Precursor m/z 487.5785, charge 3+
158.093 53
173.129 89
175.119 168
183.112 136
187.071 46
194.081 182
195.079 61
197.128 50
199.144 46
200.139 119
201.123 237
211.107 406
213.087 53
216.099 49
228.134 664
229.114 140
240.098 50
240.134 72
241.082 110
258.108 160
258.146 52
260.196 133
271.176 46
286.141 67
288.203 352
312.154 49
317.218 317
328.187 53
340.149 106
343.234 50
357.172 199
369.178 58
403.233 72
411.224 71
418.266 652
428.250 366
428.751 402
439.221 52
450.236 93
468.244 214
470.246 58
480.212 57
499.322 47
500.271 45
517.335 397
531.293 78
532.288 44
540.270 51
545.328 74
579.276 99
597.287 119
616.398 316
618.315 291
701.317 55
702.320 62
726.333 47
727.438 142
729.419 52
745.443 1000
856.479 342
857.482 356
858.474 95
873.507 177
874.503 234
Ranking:
1. EEKVEEVSQDLR, probability 90%
Mods: none; Theoretical neutral mass: 1459.7155 Da; Share of listed intensity explained: 15%; Bond coverage: 5 of 11; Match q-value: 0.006
Identified fragments: 158.09 (y1-NH3), 175.12 (y1), 241.08 (b2-H2O), 271.18 (y2-NH3), 288.20 (y2), 369.18 (b3-H2O), 403.23 (y3), 468.24 (b4-H2O), 531.29 (y4), 597.29 (b5-H2O), 618.32 (y5), 726.33 (b6-H2O)

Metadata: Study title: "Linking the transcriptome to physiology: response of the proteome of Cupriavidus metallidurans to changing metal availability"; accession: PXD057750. The analysed material came from Cupriavidus metallidurans CH34. The digest was prepared with trypsin. Measured on Orbitrap Exploris 480 (HCD).